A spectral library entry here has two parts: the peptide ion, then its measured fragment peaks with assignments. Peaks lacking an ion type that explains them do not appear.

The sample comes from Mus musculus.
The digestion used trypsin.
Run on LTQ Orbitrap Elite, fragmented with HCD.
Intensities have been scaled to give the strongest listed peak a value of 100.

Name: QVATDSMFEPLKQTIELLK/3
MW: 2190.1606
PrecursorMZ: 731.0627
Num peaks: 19
120.081 39 Imm-F
129.102 77 y1-H2O
147.113 28 y1
187.144 11 y3++
200.140 54 a2
228.134 18 b2
260.198 23 y2
591.880 30 y10++
725.062 67 prec-H2O+++
725.395 100 prec-NH3+++
795.446 14 y13++
838.972 39 y14++
844.517 14 y7
896.486 36 y15++
896.988 45 y15++ M+1
947.009 31 y16++
982.523 61 y17++
991.429 13 b9-H2O
1182.750 34 y10
P(correct): 99%

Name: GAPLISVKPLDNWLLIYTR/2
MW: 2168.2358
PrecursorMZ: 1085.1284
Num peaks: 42
175.119 3 y1
183.149 12 PL-CO internal
211.144 19 PL internal
226.118 21 b3
228.171 6 VK internal
276.167 3 y2
282.181 3 APL internal
311.208 16 a4
324.228 16 PLI internal
339.203 32 b4
411.260 7 PLIS internal
424.292 9 a5
439.230 10 y3
452.287 18 b5
510.329 3 PLISV internal
511.326 3 a6
521.309 7 b6-H2O
539.320 8 b6
552.315 4 y4
620.378 9 b7-H2O
665.398 4 y5
702.390 3 y11++
766.440 10 y12++
778.482 3 y6
859.487 5 y14++
916.028 3 y15++
916.529 4 y15++ M+1
964.561 3 y7
1021.097 14 y17++
1076.618 4 prec-NH3++
1078.604 20 y8
1091.652 3 b11
1193.634 4 y9
1306.716 3 y10
1386.750 2 y11-NH3
1403.767 100 y11
1514.838 2 y12-NH3
1531.864 32 y12
1630.927 8 y13
1700.923 2 y14-NH3
1717.960 24 y14
1831.041 4 y15
P(correct): 99%

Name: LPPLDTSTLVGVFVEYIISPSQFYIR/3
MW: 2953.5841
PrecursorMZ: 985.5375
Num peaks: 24
120.081 20 Imm-F
136.076 30 Imm-Y
175.119 12 y1
219.149 7 VF-CO internal
229.118 8 LD internal
247.144 10 VF internal
376.187 24 FVE internal
813.423 6 y6
892.468 6 y7-H2O
910.478 89 y7
920.500 8 b9-H2O
938.511 10 b9
979.488 7 y8-H2O
997.508 100 y8
1037.586 25 b10
1076.580 6 b11-H2O
1094.600 19 b11
1110.590 66 y9
1193.673 50 b12
1223.672 21 y10
1340.740 14 b13
1386.728 15 y11
1515.789 6 y12
1568.838 14 b15
P(correct): 90%
Not ruled out: PLPLDTSTLVGVFVEYIISPSQFYIR [5%]

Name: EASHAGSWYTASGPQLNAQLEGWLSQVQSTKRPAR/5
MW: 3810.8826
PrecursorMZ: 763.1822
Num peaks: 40
136.076 89 Imm-Y
159.078 10 AS internal
159.092 40 Imm-W
173.093 10 a2
173.129 11 LS-CO internal
175.119 19 y1
201.124 17 LS internal
226.119 44 PQ internal
228.134 9 LN internal
283.141 11 GPQ internal
339.203 13 PQL internal
521.808 13 y9++
536.729 27 b10-H2O++
545.736 10 b10++
572.247 11 b11-H2O++
572.746 13 b11-H2O++ M+1
585.840 13 y10++
620.839 11 y11-NH3++
622.259 16 b7-H2O
629.355 91 y11++
640.271 12 b7
685.895 63 y12++
778.933 22 y13++
807.446 100 y14++
808.326 17 b8-H2O
826.354 33 b8
836.455 42 y22+++
855.464 14 y23+++
863.458 15 y15-NH3++
871.968 90 y15++
928.506 60 y16++
984.020 20 y17-NH3++
989.412 23 b9
992.534 33 y17++
1028.053 45 y18++
1072.451 15 b10-H2O
1076.563 21 y19-NH3++
1085.079 81 y19++
1141.613 44 y20++
1205.638 12 y21++
P(correct): 99%